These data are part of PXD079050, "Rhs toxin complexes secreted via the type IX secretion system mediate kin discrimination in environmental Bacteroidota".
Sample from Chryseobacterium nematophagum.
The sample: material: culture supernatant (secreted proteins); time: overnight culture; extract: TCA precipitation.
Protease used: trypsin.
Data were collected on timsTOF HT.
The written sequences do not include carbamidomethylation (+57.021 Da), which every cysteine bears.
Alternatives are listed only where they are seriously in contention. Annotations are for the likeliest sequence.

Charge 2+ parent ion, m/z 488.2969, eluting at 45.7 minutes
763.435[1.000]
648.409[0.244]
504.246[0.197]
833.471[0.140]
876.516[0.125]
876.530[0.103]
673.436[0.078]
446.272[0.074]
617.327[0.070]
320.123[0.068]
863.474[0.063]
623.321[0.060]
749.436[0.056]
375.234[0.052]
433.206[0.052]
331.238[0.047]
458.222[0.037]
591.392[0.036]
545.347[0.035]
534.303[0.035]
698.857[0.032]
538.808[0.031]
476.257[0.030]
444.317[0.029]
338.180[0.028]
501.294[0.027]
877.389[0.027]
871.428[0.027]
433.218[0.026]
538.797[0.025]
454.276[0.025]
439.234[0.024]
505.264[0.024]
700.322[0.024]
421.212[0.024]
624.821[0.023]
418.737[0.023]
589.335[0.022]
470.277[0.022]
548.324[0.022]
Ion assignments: 331.238 (y3 +ALK); 444.317 (y4 +L); 591.392 (y5 +F); 648.409 (y6 +G); 763.435 (y7 +D); 876.516 (y8 +I); 320.123 (internal-DGF); 433.206 (internal-IDGF)
Suggested sequence: VIDGFLALK
Assignment confidence: 99%
Modifications: none; Chemical formula: C47H78N10O12; Calculated mass: 974.5801 Da; Explained intensity: 52%; Cleavages seen: 6 of 8; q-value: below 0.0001; Measured neutral mass: 974.579 Da; Order not fixed by the main ion series: A7-K9
Likely also present: SLHTLFGDELCKVASLR [z=4] - 338.180 (b3); 375.234 (y3); 446.272 (y4); 673.436 (y6); 833.471 (y7); 871.428 (b8)